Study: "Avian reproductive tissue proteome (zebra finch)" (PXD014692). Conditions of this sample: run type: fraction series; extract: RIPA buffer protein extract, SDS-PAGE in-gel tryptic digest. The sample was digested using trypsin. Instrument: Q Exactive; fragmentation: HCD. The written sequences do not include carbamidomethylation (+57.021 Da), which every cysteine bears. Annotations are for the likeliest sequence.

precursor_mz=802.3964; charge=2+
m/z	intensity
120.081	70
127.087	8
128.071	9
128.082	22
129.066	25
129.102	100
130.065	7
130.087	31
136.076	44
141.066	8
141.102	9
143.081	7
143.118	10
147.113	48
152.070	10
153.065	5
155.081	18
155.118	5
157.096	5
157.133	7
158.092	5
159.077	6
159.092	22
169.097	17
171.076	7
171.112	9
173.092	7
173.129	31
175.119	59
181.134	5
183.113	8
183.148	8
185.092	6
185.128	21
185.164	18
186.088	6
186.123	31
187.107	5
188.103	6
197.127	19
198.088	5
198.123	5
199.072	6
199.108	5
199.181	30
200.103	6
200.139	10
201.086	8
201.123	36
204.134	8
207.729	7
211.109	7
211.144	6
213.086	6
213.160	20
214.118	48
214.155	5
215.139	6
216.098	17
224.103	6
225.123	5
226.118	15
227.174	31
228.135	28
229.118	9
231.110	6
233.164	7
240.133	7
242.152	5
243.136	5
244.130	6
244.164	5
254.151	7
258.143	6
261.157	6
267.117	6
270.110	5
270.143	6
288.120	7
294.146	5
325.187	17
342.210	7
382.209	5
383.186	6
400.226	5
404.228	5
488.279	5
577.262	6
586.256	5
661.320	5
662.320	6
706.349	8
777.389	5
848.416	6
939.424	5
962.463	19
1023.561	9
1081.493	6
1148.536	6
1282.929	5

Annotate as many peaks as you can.
175.119 [y1]; 706.349 [y6]; 777.389 [y7]; 848.416 [y8]; 962.463 [y9]; 1148.536 [y10]; 229.118 [b2]; 158.092 [y1-NH3]; 211.109 [b2-H2O]; 201.123 [a2]; 120.081 [immonium F]; 159.092 [immonium W]

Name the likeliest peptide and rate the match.
#1 EVLNWNAASEAFPR (0.99)